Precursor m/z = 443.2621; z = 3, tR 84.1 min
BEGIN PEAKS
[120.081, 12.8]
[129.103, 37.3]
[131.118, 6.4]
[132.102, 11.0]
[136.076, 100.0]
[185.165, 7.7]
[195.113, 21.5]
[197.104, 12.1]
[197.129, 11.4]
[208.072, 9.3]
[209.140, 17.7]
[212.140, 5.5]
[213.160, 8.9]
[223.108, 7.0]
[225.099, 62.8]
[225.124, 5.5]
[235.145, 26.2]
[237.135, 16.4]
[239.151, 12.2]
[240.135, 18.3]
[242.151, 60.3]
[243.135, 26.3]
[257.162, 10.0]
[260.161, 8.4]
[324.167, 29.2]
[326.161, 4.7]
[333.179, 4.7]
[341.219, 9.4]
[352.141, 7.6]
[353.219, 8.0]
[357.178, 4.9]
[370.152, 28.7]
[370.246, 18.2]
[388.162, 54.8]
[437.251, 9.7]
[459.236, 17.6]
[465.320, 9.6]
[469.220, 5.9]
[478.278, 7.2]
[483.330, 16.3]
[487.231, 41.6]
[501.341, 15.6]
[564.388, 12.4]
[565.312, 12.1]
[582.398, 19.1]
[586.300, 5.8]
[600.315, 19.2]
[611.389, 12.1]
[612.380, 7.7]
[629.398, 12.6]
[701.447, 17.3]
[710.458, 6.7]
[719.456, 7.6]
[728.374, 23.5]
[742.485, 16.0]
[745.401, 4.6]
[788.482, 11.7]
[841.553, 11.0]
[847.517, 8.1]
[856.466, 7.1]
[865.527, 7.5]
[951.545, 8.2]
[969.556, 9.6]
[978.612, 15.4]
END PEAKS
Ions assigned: 132.10 y1 +L; 260.16 y2 +Q; 501.34 y4 +KL; 629.40 y5 +Q; 742.49 y6 +I; 841.55 y7 +V; 978.61 y8 +H; 487.23 b4; 586.30 b5 +V; 478.28 b8^2+ +IQK; 242.15 y2-H2O; 243.14 y2-NH3; 483.33 y4-H2O; 469.22 b4-H2O; 235.15 a2; 459.24 a4; 324.17 internal SHV; 341.22 internal VIQ; 370.15 internal YSH-H2O; 370.25 internal IQK; 388.16 internal YSH; 437.25 internal SHVI; 136.08 imm(Y)
Rank 1: VYSHVIQKLQL (very high)
Mass error: -1.1 ppm; Matched intensity: 51%; Backbone bonds with an ion: 8 of 10; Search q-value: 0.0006; From protein: L-serine dehydratase/L-threonine deaminase (SDS, P20132); Species: Homo sapiens; Measured neutral mass: 1326.764 Da

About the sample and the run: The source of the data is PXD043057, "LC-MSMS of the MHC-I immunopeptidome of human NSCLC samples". Biological source: Homo sapiens. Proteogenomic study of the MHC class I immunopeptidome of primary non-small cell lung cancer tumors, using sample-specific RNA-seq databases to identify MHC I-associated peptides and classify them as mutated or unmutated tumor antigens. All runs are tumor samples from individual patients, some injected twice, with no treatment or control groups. The sample: material: lung tumor tissue; clinical group: non-small cell lung carcinoma; extract: MHC class I immunoprecipitation (W6/32), eluted peptides. No protease step here; the peptides were measured undigested. Recorded on orbitrap.